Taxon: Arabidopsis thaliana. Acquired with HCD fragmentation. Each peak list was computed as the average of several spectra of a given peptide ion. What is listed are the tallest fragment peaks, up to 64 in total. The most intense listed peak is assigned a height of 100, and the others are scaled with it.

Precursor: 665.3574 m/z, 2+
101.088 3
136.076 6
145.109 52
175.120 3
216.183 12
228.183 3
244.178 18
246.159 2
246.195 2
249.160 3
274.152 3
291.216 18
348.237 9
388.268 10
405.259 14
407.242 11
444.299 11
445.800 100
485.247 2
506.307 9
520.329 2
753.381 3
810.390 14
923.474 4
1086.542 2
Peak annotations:
145.109 intact tag
244.178 b1
291.216 y1
810.390 y7
405.259 y3
216.183 a1
407.242 b2
506.307 y4
348.237 y2
136.076 immonium Y
923.474 y8
1086.542 y9
520.329 b3
Top candidate: [iTRAQ4plex]-VYIGSC[Carbamidomethyl]TGGK[iTRAQ4plex]
Probability correct: 0.99
PTMs: an iTRAQ 4-plex tag on the N-terminus, carbamidomethylation on C6 and an iTRAQ 4-plex tag on K10; Molecular formula: C52[13C]6H96N14[15N]2O17S; Calculated monoisotopic mass: 1328.7002 Da; Explained intensity: 54%; Protein match: 3-isopropylmalate dehydratase large subunit, chloroplastic (IIL1, Q94AR8); Location: 371-380; Protein's organism: Arabidopsis thaliana